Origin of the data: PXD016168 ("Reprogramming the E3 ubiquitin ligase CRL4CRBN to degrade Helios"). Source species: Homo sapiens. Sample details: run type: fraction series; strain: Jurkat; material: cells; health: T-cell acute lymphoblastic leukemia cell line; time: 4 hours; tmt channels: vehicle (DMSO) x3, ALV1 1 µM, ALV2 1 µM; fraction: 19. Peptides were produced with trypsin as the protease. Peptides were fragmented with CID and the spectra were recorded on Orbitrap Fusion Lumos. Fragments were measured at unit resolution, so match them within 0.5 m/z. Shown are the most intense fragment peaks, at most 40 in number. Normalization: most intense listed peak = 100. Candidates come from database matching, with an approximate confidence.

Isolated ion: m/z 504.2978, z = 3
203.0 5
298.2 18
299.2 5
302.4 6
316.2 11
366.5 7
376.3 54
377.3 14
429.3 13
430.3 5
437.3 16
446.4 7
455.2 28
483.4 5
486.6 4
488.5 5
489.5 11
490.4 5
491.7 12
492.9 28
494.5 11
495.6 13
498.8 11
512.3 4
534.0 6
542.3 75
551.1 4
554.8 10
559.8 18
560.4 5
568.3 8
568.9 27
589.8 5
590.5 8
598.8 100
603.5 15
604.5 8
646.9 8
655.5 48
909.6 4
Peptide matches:
  DSLLTHIQNLK(tmt), 99%
Mods: a TMT 6/10/11-plex tag on K11
Molecular formula: C64[13C]4H116N17[15N]O20
Monoisotopic mass: 1509.8718 Da
Mass error: -0.1 ppm
Intensity explained: 62%
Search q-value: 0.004
Source protein: Transportin-3 (TNPO3, Q9Y5L0)
Residues: 88-98
Organism: Homo sapiens
Observed mass: 1509.872 Da
Order not shown by the fragments: D1-S2, H6-I7
Annotation:
y1: 376.3
y2: 489.5
y3: 603.5
y3 2+: 302.4
y4 2+: 366.5
y6 2+: 491.7
y7 2+: 542.3
y8 2+: 598.8
y9 3+: 437.3
b2: 203.0
b3: 316.2
b4: 429.3
b8 2+: 455.2
b10 2+: 568.3
b3-H2O: 298.2
y1 isotope: 377.3
b4 isotope: 430.3
y3 isotope: 604.5